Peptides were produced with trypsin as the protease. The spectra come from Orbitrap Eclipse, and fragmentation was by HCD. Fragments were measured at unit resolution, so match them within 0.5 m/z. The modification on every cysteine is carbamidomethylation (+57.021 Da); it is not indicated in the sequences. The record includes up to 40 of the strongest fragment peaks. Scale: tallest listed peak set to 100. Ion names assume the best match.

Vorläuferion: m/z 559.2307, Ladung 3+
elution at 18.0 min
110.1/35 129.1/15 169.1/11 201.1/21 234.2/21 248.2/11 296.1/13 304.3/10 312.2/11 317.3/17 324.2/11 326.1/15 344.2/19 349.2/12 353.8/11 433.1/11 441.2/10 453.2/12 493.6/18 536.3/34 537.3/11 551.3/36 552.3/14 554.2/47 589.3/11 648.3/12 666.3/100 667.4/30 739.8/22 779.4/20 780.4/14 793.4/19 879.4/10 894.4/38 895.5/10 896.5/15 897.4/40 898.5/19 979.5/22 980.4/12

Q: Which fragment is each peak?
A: y2 (234.2), y3 (349.2), y5 (551.3), y6 (666.3), y7 (779.4), y8 (894.4), b3 (324.2), b4 (453.2), b5 (554.2), b6 2+ (326.1), b8 (897.4), y1-H2O (129.1), y6-H2O (648.3), b2-H2O (169.1), b5-H2O (536.3), a3 (296.1), imm H (110.1), b5-H2O isotope (537.3), y5 isotope (552.3), y6 isotope (667.4), y8 isotope (895.5), b8 isotope (898.5)

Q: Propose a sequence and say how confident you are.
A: EGHETPMDIDSDDSK, probability 99%

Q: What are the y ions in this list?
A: y2, y3, y5, y6, y7 and y8.

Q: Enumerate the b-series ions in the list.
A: b3, b4, b5, b6 and b8.

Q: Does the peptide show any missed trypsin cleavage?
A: None present.